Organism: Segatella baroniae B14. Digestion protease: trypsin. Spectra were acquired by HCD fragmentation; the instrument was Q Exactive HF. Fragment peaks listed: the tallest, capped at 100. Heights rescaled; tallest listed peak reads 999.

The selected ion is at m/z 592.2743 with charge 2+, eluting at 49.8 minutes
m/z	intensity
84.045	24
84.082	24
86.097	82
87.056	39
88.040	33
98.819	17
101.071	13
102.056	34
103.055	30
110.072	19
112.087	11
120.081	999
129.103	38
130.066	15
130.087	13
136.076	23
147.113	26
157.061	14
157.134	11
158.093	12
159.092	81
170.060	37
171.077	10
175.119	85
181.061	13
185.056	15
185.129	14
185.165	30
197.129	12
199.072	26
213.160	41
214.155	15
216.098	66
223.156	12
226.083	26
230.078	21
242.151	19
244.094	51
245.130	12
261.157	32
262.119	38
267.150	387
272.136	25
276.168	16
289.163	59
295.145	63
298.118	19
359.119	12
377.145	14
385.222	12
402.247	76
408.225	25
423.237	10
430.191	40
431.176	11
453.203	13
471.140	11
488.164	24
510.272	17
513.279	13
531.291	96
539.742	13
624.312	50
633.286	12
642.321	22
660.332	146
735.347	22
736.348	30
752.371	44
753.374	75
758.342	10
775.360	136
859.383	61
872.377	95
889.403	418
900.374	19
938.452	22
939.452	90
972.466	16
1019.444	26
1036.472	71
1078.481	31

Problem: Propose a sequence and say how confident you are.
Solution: FFNDEEINR, 99%

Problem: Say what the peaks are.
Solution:
imm F: 120.081
y7: 889.403
a2: 267.150
y5: 660.332
y6: 775.360
y4: 531.291
y7-NH3: 872.377
y1: 175.119
imm L/I: 86.097
y3: 402.247
y8: 1036.472
b2: 295.145
y2: 289.163
imm N: 87.056
int(FN): 262.119
imm E: 102.056
imm D: 88.040
y8-NH3: 1019.444
y2-NH3: 272.136
imm E-H2O: 84.045
int(NDEE): 488.164
y5-H2O: 642.321
int(ND): 230.078
int(FND): 377.145
y4-H2O: 513.279
y1-NH3: 158.093
int(NDE): 359.119
y3-NH3: 385.222
imm R-NH3: 112.087
Another precursor seems to contribute: NEWQNSFTR [z=2] - b2 244.094, y2 276.168, y3 423.237, y4 510.272, y5 624.312, y6 752.371, y7 938.452